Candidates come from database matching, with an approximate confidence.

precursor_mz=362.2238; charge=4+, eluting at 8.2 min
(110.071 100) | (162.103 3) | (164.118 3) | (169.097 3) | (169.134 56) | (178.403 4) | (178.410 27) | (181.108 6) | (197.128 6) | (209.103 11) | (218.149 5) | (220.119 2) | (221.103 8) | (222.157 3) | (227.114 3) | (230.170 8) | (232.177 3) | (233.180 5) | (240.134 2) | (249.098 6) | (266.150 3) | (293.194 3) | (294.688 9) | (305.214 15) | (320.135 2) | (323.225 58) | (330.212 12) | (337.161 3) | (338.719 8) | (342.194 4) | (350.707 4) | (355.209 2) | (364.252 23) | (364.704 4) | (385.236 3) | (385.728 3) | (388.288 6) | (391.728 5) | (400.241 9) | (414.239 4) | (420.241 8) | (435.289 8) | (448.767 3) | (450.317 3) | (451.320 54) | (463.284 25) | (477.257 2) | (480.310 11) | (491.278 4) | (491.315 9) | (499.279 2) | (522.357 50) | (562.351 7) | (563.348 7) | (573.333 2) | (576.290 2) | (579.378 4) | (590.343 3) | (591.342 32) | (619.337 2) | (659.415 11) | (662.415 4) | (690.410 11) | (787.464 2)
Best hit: (tmtpro)-PVSAQHAK(tmtpro) (98%)
Modified residues: a TMTpro tag on the N-terminus and a TMTpro tag on K8; Molecular formula: C52[13C]14H110N14[15N]4O17; Monoisotopic mass: 1444.8647 Da; Intensity explained: 34%; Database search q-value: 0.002; From protein: Polypyrimidine tract-binding protein 1 (PTBP1, P26599); Location: 231-238; Protein's organism: Homo sapiens; Measured neutral mass: 1444.866 Da; Termini: one end was not made by the enzyme; Order taken from the database: P1-Q5
Assigned peaks:
| m/z | ion |
|---|---|
| 110.071 | imm H |
| 305.214 | whole tag |
| 330.212 | y3^2 |
| 337.161 | AQH internal |
| 385.728 | y4-NH3^2 |
| 451.320 | y1 |
| 522.357 | y2 |
| 787.464 | b5 |

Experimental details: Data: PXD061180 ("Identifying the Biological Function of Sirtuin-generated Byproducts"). The sample material stems from Homo sapiens. Sample details: strain: HCT116; material: cell lysate; extract: soluble fraction after 48-58 °C heat gradient; multiplexed treatments: water control, O-acetyl-ADP-ribose, ADP-ribose, nicotinamide, NAD, AMP (1 mM each). The sample was digested using trypsin. MS/MS on Orbitrap Fusion Lumos, fragmentation by HCD.